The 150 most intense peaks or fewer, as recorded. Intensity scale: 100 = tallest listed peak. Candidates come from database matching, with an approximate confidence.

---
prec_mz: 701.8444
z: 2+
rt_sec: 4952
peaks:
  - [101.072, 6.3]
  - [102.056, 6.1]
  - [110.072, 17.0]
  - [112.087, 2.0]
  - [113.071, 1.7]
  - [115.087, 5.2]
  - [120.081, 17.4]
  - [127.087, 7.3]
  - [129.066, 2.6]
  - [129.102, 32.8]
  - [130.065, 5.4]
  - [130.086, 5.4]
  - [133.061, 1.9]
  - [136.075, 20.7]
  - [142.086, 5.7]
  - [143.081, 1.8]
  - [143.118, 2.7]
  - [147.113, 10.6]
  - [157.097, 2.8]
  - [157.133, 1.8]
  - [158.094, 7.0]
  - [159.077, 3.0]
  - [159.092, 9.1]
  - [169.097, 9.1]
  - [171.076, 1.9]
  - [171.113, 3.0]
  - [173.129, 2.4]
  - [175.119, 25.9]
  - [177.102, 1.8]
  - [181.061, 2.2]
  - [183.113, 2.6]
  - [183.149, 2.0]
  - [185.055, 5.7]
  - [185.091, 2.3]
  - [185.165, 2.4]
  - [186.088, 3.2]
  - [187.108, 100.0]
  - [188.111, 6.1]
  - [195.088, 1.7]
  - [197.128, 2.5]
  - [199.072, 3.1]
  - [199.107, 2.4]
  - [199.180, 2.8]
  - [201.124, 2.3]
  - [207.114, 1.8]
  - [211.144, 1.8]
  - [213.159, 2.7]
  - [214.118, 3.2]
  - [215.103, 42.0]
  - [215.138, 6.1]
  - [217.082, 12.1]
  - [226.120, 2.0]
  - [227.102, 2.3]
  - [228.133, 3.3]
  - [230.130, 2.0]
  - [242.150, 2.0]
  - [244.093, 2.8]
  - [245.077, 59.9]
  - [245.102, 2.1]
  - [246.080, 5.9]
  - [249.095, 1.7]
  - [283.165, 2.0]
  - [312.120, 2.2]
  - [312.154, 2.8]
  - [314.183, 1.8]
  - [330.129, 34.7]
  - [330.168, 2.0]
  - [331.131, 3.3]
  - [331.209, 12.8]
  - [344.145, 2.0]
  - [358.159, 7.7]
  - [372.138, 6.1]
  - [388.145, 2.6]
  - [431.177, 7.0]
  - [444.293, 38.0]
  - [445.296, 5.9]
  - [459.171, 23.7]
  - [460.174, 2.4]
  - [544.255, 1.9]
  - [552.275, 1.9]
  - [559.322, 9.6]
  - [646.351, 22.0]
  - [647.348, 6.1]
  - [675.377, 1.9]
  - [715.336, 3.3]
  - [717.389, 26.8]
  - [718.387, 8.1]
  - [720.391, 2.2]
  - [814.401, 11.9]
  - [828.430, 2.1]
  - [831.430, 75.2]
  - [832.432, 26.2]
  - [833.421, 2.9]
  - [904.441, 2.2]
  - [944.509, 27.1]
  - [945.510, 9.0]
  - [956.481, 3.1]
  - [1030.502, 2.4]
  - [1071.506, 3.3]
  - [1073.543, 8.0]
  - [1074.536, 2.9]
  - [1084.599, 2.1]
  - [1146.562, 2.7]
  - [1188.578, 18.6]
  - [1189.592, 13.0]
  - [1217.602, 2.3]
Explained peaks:
ion	m/z
y1	175.119
y3	331.209
y4	444.293
y5	559.322
y6	646.351
y7	717.389
y8	831.430
y9	944.509
y11	1188.578
b2	215.103
b3	330.129
b4	459.171
y1-NH3	158.094
y3-NH3	314.183
y8-NH3	814.401
b3-H2O	312.120
a2	187.108
a4	431.177
internal GV-CO	129.102
internal IG-CO	143.118
internal GV	157.097
internal AS	159.077
internal IG	171.113
internal NA	186.088
internal DE-CO	217.082
internal IN	228.133
internal DE	245.077
internal VDE	344.145
internal DEI	358.159
internal NASD	388.145
imm. E	102.056
imm. R-NH3	112.087
a2 isotope	188.111
internal DE isotope	246.080
b3 isotope	331.131
y4 isotope	445.296
b4 isotope	460.174
y7 isotope	718.387
y8 isotope	832.432
y9 isotope	945.510
Candidates:
#1 DVDEINASDIGVR 99%
Chemical formula: C57H95N17O24; Monoisotopic mass: 1401.6736 Da; Precursor mass error: +0.5 ppm; Backbone bonds with an ion: 10 of 12; Precursor neutral mass: 1401.674 Da

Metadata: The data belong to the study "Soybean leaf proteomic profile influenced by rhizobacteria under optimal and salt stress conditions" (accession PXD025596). Taxon: Glycine max. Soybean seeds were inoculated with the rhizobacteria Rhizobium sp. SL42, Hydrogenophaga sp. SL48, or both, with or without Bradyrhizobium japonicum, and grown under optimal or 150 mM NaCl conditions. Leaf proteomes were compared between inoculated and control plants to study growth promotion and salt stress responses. Conditions of this sample: material: leaf; setting: growth chamber, vermiculite; time: 28 days after planting. Proteins were cut into peptides with trypsin. The spectra were recorded on Q Exactive HF.